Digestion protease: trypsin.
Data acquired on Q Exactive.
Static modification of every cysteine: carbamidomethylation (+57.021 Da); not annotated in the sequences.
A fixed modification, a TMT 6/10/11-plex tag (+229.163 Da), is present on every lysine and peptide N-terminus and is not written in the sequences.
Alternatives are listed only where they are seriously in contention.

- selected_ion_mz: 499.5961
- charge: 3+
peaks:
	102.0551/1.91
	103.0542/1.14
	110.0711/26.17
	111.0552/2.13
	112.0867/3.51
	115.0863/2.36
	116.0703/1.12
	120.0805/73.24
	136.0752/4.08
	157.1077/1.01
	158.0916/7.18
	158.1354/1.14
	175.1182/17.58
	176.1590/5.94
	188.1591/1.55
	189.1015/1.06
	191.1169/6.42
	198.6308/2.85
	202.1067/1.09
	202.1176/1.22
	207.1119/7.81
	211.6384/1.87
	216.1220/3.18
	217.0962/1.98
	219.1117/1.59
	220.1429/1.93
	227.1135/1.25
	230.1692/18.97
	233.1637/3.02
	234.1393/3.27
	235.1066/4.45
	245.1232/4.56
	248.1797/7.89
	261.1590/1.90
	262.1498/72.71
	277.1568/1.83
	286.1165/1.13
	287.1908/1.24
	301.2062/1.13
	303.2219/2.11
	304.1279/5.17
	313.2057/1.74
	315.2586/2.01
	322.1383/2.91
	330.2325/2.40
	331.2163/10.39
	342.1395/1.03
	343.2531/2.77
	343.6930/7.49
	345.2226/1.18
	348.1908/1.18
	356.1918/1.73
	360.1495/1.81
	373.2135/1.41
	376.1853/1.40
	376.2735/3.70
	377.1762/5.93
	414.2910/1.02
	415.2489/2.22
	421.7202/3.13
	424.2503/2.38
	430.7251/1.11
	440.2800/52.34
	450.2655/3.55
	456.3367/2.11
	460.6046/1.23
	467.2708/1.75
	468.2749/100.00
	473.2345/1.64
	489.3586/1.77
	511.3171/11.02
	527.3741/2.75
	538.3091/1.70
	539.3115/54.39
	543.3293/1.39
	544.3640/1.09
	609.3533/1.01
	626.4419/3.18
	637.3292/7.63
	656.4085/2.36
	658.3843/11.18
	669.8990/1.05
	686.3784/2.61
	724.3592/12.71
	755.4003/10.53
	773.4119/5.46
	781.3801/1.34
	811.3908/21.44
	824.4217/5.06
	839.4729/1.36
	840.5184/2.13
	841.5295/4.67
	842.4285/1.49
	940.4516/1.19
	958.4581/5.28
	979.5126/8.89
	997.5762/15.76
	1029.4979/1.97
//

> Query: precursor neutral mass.
Evaluating 3 × (m/z − 1.00728) gives 1495.766 Da.

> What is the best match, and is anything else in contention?
THAFSSFLDSR
P(correct): 99%

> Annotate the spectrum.
110.0711 is H immonium, 112.0867 is R-NH3 immonium, 120.0805 is F immonium, 157.1077 is y1-H2O+, 158.0916 is y1-NH3+, 175.1182 is y1+, 191.1169 is AF-CO internal, 207.1119 is FS-CO internal, 217.0962 is FS-H2O internal, 219.1117 is AF internal, 230.1692 is intact tag, 233.1637 is FL-CO internal, 235.1066 is FS internal, 245.1232 is y2-NH3+, 261.1590 is FL internal, 262.1498 is y2+, 303.2219 is a1+, 304.1279 is FSS-H2O internal, 322.1383 is FSS internal, 331.2163 is b1+, 343.6930 is b4++, 348.1908 is SFL internal, 360.1495 is y3-NH3+, 376.1853 is FLD internal, 377.1762 is y3+, 421.7202 is b6-H2O++, 430.7251 is b6++, 440.2800 is a2+, 450.2655 is b2-H2O+, 468.2749 is b2+, 473.2345 is y4-NH3+, 511.3171 is a3+, 539.3115 is b3+, 637.3292 is y5+, 658.3843 is a4+, 686.3784 is b4+, 724.3592 is y6+, 755.4003 is b5-H2O+, 773.4119 is b5+, 811.3908 is y7+, 842.4285 is b6-H2O+, 940.4516 is y8-H2O+, 958.4581 is y8+, 1029.4979 is y9+

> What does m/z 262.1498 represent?
Peak at m/z 262.1498, assigned y2+: the last 2 residues (SR), charge 1+.

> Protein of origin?
UDENN domain-containing protein (NEMVEDRAFT_v1g200924, A7RR92), residues 509 to 519 (other genes whose proteins hold it: 1).

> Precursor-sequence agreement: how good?
Using the theoretical m/z of 499.5947, one obtains an error of +2.8 ppm.

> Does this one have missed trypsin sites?
No.